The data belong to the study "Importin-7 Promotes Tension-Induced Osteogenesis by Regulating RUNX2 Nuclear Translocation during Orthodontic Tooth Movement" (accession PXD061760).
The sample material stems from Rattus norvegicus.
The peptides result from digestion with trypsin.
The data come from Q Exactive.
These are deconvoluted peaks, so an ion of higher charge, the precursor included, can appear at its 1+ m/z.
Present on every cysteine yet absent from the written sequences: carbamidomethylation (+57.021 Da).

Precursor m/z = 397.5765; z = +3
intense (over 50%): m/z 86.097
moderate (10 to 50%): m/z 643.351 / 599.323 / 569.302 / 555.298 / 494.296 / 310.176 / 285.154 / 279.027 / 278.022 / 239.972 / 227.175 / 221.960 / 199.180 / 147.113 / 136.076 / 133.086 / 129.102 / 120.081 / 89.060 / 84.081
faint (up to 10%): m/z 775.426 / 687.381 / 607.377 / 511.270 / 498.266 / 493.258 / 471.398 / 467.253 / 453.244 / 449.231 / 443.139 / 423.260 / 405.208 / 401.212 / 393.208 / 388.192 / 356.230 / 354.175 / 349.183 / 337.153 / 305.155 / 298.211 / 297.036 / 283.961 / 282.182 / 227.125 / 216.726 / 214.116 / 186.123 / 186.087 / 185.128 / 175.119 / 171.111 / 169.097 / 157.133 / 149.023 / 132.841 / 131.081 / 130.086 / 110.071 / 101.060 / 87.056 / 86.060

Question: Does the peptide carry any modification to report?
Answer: No, none to report.

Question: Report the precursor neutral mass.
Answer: Taking the proton mass 1.00728 off the m/z and then multiplying by 3 gives 1189.708 Da.

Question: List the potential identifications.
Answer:
* VANVSLLALYK, 0.99

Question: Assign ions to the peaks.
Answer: 84.08 immonium K-NH3; 86.10 immonium L/I; 87.06 immonium N; 129.10 y(1)-H2O; 130.09 y(1)-NH3; 136.08 immonium Y; 147.11 y(1); 171.11 b(2); 285.15 b(3); 298.21 internal LLA; 310.18 y(2); 423.26 y(3); 453.24 b(5)-H2O; 494.30 y(4); 607.38 y(5)

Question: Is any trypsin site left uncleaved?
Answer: No, none.

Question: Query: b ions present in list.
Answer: b2 and b3.

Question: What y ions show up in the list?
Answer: y1, y2, y3, y4 and y5.

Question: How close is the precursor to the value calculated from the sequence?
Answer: The theoretical value, m/z 397.5763, yields a relative error of +0.5 ppm.